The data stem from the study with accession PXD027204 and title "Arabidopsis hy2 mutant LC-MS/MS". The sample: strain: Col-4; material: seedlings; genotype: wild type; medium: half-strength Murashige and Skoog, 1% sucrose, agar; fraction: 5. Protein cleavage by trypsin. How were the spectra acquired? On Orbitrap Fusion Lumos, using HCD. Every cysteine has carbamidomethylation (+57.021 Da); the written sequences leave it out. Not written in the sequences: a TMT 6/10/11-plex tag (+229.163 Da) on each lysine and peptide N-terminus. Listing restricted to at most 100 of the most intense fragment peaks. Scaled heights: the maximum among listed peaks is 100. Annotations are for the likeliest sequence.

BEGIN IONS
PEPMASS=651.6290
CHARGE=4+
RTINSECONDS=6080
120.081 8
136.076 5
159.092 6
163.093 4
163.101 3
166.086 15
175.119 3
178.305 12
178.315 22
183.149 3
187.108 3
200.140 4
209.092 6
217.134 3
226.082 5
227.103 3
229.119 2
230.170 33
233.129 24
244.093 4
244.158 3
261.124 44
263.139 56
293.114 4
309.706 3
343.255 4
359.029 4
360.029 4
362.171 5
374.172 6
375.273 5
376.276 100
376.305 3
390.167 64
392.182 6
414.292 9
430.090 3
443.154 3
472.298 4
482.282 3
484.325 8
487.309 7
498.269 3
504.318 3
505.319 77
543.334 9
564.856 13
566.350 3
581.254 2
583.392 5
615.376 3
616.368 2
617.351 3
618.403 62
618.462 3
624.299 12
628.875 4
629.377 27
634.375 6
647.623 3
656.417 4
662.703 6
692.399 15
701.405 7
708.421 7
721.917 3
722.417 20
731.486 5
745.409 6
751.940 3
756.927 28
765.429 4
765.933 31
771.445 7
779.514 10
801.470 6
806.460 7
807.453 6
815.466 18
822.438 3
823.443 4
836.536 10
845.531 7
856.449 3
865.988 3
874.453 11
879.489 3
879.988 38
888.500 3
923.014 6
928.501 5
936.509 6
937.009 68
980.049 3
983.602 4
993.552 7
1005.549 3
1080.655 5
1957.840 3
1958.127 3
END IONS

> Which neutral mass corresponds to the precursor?
Evaluating 4 × (m/z − 1.00728) gives 2602.487 Da.

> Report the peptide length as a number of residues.
Residues: 16.

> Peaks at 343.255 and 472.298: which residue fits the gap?
The gap is 129.043, which matches glutamate (E), residue mass 129.043.

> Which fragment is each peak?
376.276 → y1
505.319 → y2
618.403 → y3
309.706 → y3^2
731.486 → y4
845.531 → y5
343.255 → b1
472.298 → b2
543.334 → b3
656.417 → b4
771.445 → b5
564.856 → b6^2
629.377 → b7^2
722.417 → b8^2
765.933 → b9^2
815.466 → b10^2
879.988 → b11^2
937.009 → b12^2
993.552 → b13^2
487.309 → y2-18
244.158 → y2-18^2
756.927 → b9-18^2
806.460 → b10-18^2
928.501 → b12-17^2
187.108 → SV internal
226.082 → EN-18 internal
229.119 → LD internal
244.093 → EN internal
159.092 → imm(W)
230.170 → intact tag

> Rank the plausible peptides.
IEALDKEWSVENILEK (secure, 99%)

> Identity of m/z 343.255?
The peak at m/z 343.255 comes from b1, that is, the first residue (I), charge 1+.